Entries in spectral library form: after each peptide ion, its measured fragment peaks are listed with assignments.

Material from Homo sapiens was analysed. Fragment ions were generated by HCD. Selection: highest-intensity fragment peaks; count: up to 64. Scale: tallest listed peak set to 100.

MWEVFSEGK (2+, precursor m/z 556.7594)
110.072 5
120.081 15 imm. F
129.103 15 y(1)-H2O
130.065 7
130.087 4 y(1)-NH3
136.076 11
141.103 7
147.113 7 y(1)
155.118 11
159.059 12
159.092 13 imm. W
169.133 4
170.060 5
175.119 7
183.113 11
186.124 6 y(2)-H2O
187.087 16
199.181 6
200.140 100
201.124 4 internal EV-CO
204.135 16 y(2)
228.135 37
229.118 6 internal EV
245.070 4
245.110 10
257.161 5
258.145 6
275.172 8
277.118 5
290.133 76 a(2)
299.102 4
315.167 4 y(3)-H2O
316.129 8 internal WE
318.128 28 b(2)
333.177 7 y(3)
341.220 6
368.161 5
386.204 7
420.209 20 y(4)
445.207 5
447.170 12 b(3)
482.727 7 y(8)-NH3++
496.036 5
497.203 5
551.284 10
567.278 32 y(5)
638.349 5
651.328 6
666.347 34 y(6)
707.870 5
714.342 5
714.449 6
735.364 5
767.400 6
771.368 41
777.378 13 y(7)-H2O
779.953 5
795.389 73 y(7)
842.395 4
867.439 4
884.451 57
887.499 4
981.468 25 y(8)
1007.522 6
Certainty: 99%

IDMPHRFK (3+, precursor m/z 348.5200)
110.072 6 imm. H
119.050 4
120.081 13 imm. F
129.102 48 y(1)-H2O
130.087 14 y(1)-NH3
136.076 46
147.113 23 y(1)
149.023 2
171.077 36
175.119 9
183.113 4
199.180 6
201.124 9 a(2)
218.150 4
219.080 42 internal DM-CO
229.118 6 b(2)
233.091 8
235.121 3 internal PH
235.144 6
242.186 6
247.075 5 internal DM
250.118 5
256.004 4
260.197 26
278.114 11
278.654 8
284.009 24
292.166 4
294.175 27 y(4)++
306.990 6
313.025 4
322.187 4
333.694 12
334.192 8 y(5)-NH3++
342.701 100 y(5)++
375.223 7
390.714 4
391.219 8 internal PHR
407.190 5
408.221 20 y(6)++
408.752 7
450.284 12 y(3)
456.734 4 y(7)-H2O++
457.224 4 y(7)-NH3++
459.243 5
465.293 8
465.735 30 y(7)++
472.248 11
503.318 5
521.236 7
556.300 20
587.343 30 y(4)
599.356 2
666.383 17
667.377 9
670.391 5
684.294 12
684.395 83 y(5)
687.341 4
763.395 2
780.433 9
781.421 4
783.468 2
791.391 4
Certainty: 99%

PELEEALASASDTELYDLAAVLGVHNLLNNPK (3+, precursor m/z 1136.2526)
199.108 24 a(2)
227.103 90 b(2)
243.134 17 internal EL
244.165 28 y(2)
330.130 12 internal EEA
340.187 69 b(3)
341.185 13 y(3)-NH3
358.208 17 y(3)
372.177 11 internal ELE
392.181 10 internal LYD
441.236 11 a(4)
443.213 19 internal LEEA
469.230 79 b(4)
472.252 20 y(4)
514.253 9
570.279 11 a(5)
580.265 11 b(5)-H2O
585.335 16 y(5)
598.272 51 b(5)
641.315 20 a(6)
651.296 16 b(6)-H2O
669.309 100 b(6)
698.422 14 y(6)
704.308 10
740.351 15
754.398 27 a(7)
775.351 10
782.391 60 b(7)
809.371 11
812.461 28 y(7)
853.430 66 b(8)
922.450 13 b(9)-H2O
940.464 18 b(9)
949.523 57 y(8)
982.380 11
993.478 16 b(10)-H2O
1048.589 15 y(9)
1053.429 11
1079.494 10
1097.607 12 y(20)++
1098.098 18
1105.613 97 y(10)
1166.526 13
1198.635 32 y(22)++
1218.697 80 y(11)
1234.157 27 y(23)++
1235.136 27
1277.676 63 y(24)++
1304.694 11
1305.173 11
1313.189 65 y(25)++
1317.768 30 y(12)
1369.730 29 y(26)++
1388.801 43 y(13)
1405.242 21 y(27)++
1459.844 34 y(14)
1460.830 27
1469.782 10
1470.246 14
1470.783 13
1572.930 16 y(15)
1591.342 10
1687.968 11 y(16)
1688.960 17 y(16) 13C
Certainty: 99%